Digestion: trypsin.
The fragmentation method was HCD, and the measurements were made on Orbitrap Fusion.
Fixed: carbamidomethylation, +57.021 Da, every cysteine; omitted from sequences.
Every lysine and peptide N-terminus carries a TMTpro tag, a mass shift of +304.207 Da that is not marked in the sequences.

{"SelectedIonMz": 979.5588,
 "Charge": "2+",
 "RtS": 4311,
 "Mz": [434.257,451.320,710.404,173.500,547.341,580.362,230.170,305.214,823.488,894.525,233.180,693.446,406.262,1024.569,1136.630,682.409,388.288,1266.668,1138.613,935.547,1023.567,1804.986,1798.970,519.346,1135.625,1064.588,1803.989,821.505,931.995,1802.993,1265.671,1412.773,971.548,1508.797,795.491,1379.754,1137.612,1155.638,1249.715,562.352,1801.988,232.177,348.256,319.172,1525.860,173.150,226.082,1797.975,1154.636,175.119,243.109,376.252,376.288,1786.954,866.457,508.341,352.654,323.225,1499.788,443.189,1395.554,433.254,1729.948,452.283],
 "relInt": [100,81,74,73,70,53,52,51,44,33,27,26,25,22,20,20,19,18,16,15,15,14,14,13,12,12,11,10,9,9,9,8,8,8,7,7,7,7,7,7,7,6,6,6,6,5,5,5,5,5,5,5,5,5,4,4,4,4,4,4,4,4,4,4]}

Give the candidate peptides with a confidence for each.
ELYLAENQIEK (confidence 0.99)

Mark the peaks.
* 243.109 = NQ internal
* 305.214 = whole tag
* 406.262 = a1
* 434.257 = b1
* 443.189 = AENQ internal
* 451.320 = y1
* 519.346 = a2
* 547.341 = b2
* 562.352 = y2-H2O
* 580.362 = y2
* 682.409 = a3
* 693.446 = y3
* 710.404 = b3
* 795.491 = a4
* 821.505 = y4
* 823.488 = b4
* 894.525 = b5
* 935.547 = y5
* 1023.567 = b6
* 1064.588 = y6
* 1135.625 = y7
* 1137.612 = b7
* 1265.671 = b8

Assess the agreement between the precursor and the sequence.
Calculated m/z: 979.5581; error: +0.7 ppm.

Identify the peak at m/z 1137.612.
m/z 1137.612 represents b7, namely the first 7 residues (ELYLAEN), charge 1+.

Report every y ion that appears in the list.
y1, y2, y3, y4, y5, y6 and y7.